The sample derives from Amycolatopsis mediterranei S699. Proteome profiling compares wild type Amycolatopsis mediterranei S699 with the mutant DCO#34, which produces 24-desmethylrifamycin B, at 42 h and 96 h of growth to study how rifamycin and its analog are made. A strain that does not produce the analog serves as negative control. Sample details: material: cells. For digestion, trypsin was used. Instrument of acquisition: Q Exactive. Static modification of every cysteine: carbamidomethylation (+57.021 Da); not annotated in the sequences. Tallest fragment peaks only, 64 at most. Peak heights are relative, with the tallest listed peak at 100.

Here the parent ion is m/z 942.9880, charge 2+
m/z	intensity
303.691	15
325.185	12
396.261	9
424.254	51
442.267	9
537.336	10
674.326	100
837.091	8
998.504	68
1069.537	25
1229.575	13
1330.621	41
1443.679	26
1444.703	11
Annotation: b4-H2O 325.19, b5-H2O 424.25, b5 442.27, b6-H2O 537.34, y7 674.33, y10 998.50, y11 1069.54, y12 1229.58, y13 1330.62
Plausible peptides:
1. AGLTVITCAPQVPCGAAAK, probable
Mods: only the fixed ones
Calculated mass: 1883.9597 Da
Matched intensity: 82%
Cleavages seen: 6 of 18
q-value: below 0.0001
Protein match: Molybdate ABC transporter periplasmic protein (RAM_43695, A0A9R0P6G8)
Precursor neutral mass: 1883.961 Da
Order not fixed by the main ion series: A1-V5, P10-V12, P13-K19